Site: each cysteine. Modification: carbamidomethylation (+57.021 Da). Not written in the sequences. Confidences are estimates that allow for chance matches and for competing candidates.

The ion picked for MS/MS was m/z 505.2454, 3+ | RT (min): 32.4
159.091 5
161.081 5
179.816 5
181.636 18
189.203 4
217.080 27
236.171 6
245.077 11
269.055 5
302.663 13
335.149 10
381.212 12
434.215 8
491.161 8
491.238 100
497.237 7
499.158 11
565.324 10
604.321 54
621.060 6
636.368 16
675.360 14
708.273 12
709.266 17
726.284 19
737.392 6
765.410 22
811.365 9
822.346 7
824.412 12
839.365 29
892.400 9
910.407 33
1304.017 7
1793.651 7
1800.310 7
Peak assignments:
| m/z | ion |
|---|---|
| 302.66 | y5++ |
| 335.15 | y2 |
| 434.22 | y3 |
| 491.24 | y4 |
| 499.16 | int(HDMD) |
| 604.32 | y5 |
| 675.36 | y6 |
| 708.27 | b6-H2O |
| 709.27 | b6-NH3 |
| 726.28 | b6 |
| 822.35 | b7-NH3 |
| 839.37 | b7 |
| 892.40 | b8-H2O |
| 910.41 | b8 |
Call: QVHDMDLAIGVCR
Estimated confidence: near certain
Modified residues: only the fixed ones | Precursor mass error: -2.2 ppm | Protein: Regulator of V-ATPase in vacuolar membrane protein 1 (RAV1, P47104) | Residues the ladder does not order: Q1-D6, C12-R13

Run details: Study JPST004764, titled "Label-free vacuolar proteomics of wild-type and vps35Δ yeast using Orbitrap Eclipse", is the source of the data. Sample species: Saccharomyces cerevisiae. Recorded for this sample: strain: BY4741; material: isolated vacuoles; genotype: vps35 deletion; time: stationary phase. The protease here was trypsin. The instrument in this experiment was Orbitrap Eclipse; ions were fragmented by HCD.